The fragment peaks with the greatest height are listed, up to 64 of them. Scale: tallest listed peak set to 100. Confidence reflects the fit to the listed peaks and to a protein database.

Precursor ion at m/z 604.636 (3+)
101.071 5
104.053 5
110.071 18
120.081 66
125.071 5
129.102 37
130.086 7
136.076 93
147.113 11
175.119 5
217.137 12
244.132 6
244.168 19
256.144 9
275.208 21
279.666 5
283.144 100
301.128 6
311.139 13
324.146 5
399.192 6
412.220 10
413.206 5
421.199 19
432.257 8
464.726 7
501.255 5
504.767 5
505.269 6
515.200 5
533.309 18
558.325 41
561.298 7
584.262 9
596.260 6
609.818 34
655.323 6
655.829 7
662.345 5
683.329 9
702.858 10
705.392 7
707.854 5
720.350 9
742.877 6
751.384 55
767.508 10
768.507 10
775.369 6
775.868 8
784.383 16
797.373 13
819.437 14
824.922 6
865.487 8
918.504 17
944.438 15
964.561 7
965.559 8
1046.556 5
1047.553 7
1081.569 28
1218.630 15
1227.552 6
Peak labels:
147.113: y1
275.208: y2
558.325: y5
279.666: y5^2
705.392: y6
819.437: y7
918.504: y8
1081.569: y9
1218.630: y10
609.818: y10^2
702.858: y11^2
751.384: y12^2
501.255: y12^3
824.922: y13^2
311.139: b2
129.102: y1-18
130.086: y1-17
742.877: y12-17^2
283.144: a2
244.132: internal-DK
301.128: internal-HY
324.146: internal-WH
412.220: internal-PADK
421.199: internal-PWH
584.262: internal-PWHY
683.329: internal-PWHYV
797.373: internal-PWHYVN
110.071: imm. H
120.081: imm. F
136.076: imm. Y
Likeliest peptide: YFPWHYVNFPADKK
Match confidence: almost certain, 99%
Lower-ranked matches: none in contention
Mods: none | Theoretical neutral mass: 1810.8831 Da | Species: Cellulophaga lytica | Cleavage: one end was not made by the enzyme

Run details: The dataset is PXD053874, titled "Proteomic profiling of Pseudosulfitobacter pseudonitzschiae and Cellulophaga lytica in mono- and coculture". Species in the dataset: Cellulophaga lytica and Pseudosulfitobacter pseudonitzschiae. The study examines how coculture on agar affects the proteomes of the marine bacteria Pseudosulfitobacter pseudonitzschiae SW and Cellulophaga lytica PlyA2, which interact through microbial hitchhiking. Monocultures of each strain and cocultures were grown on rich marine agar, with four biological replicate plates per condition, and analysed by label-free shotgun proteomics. Sample details: material: cells from agar colonies; medium: RMAR agar (1.2% agar). Digestion of the proteins employed trypsin. Instrument: Orbitrap Exploris 480, HCD.